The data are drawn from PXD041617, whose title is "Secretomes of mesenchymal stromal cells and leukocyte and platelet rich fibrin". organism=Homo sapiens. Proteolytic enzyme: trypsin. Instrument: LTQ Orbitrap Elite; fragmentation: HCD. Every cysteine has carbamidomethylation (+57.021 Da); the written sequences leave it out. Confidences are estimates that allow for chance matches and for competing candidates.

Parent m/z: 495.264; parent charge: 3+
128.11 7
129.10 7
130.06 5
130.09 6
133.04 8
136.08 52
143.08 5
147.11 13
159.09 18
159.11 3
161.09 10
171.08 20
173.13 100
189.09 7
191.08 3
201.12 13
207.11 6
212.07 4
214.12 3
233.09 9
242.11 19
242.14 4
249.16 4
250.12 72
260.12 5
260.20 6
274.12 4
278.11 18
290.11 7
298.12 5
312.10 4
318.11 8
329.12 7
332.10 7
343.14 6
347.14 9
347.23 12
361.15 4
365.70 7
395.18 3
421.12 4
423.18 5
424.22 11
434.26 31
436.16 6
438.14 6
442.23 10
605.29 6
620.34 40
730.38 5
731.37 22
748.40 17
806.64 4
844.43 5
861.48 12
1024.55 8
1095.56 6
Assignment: SISTAYLQWSSLK
Confidence in the match: 0.99
Mods: none
Elemental formula: C68H106N16O21
Explained intensity: 67%
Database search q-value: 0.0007
Observed mass: 1482.770 Da
Annotated peaks: 129.10 is y1-H2O | 130.09 is y1-NH3 | 136.08 is imm. Y | 147.11 is y1 | 159.09 is imm. W | 161.09 is int ST-CO | 171.08 is int ST-H2O | 173.13 is a2 | 189.09 is int ST | 201.12 is b2 | 242.11 is int STA-H2O | 260.12 is int STA | 260.20 is y2 | 274.12 is int WS | 343.14 is int WSS-H2O | 347.23 is y3 | 361.15 is int WSS | 365.70 is y6-H2O++ | 423.18 is int STAY | 434.26 is y4 | 442.23 is b5-H2O | 605.29 is b6-H2O | 620.34 is y5 | 730.38 is y6-H2O | 731.37 is y6-NH3 | 748.40 is y6 | 861.48 is y7 | 1024.55 is y8 | 1095.56 is y9